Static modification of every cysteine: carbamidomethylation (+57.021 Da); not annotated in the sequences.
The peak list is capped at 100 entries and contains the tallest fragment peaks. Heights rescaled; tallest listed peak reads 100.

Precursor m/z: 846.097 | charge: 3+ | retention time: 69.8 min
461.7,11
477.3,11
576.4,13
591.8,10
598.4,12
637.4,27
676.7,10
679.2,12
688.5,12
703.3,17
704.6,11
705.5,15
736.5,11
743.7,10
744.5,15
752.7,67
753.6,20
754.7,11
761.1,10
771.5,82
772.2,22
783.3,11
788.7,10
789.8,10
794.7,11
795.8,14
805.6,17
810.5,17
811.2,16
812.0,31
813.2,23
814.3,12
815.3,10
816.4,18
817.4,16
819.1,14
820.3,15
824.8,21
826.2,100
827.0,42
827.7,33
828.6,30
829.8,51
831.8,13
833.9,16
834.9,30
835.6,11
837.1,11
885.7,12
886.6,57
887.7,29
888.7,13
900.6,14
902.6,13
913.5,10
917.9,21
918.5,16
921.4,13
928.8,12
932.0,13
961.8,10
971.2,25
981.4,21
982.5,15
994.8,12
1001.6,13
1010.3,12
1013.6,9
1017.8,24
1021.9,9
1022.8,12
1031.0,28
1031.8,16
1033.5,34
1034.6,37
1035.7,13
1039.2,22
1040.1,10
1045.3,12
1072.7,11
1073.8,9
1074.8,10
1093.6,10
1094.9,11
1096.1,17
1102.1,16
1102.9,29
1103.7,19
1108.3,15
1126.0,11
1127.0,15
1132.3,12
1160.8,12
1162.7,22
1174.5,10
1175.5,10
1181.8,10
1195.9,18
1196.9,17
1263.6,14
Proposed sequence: THHDVIPISCLTEFPNVVQMAK (99%)
Chemical formula: C112H178N30O33S2; Explained intensity: 27%; Source protein: Rap1 GTPase-activating protein 1 (Rap1gap, A2ALS5); Residues: 137-158; Species: Mus musculus; Precursor neutral mass: 2535.269 Da
Peak assignments: 826.2 = b_14++ | 771.5 = y_7-H2O | 752.7 = b_13++ | 886.6 = y_8 | 1033.5 = y_9 | 887.7 = y_8 isotope | 637.4 = b_11++ | 1162.7 = y_10 | 1195.9 = b_21++ | 703.3 = b_6 | 1263.6 = y_11 | 576.4 = y_5 | 1094.9 = b_19++ | 477.3 = y_4 | 913.5 = b_8

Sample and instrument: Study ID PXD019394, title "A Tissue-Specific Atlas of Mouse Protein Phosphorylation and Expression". Species: Mus musculus. Sample conditions: run type: fraction series; material: brain; extract: whole proteome, in-gel tryptic digest; fraction: 5. The protein sample was treated with trypsin for digestion. Data were collected with CID fragmentation on LTQ Orbitrap. Fragment masses are of low resolution, good to about 0.5 m/z.